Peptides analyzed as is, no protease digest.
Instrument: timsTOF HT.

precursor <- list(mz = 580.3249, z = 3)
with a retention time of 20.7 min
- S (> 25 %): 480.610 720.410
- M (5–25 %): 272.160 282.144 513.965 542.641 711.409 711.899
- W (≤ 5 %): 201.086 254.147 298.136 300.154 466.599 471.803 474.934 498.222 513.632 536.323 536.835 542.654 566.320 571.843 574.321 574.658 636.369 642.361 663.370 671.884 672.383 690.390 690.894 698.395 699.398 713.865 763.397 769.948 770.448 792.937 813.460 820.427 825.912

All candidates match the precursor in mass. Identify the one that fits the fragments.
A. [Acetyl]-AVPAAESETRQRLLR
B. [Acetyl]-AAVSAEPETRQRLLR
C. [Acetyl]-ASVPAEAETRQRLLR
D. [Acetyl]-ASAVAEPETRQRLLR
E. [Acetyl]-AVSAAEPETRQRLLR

Option C.

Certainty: 99%
Explained peaks: y12++ at 720.410, y12+++ at 480.610, y12-NH3++ at 711.899, y14+++ at 542.641, b3-H2O at 282.144, a3 at 272.160, y13+++ isotope at 513.965, y12-H2O++ at 711.409, y14++ at 813.460, y13+++ at 513.632, y11++ isotope at 672.383, y11++ at 671.884, y9++ at 571.843, prec-NH3+++ at 574.658, y10++ at 636.369, prec-H2O+++ at 574.321, b3 at 300.154, y11-NH3++ at 663.370, y7++ at 471.803, y13++ at 769.948, b2 at 201.086, PAEAE internal at 498.222, y8++ at 536.323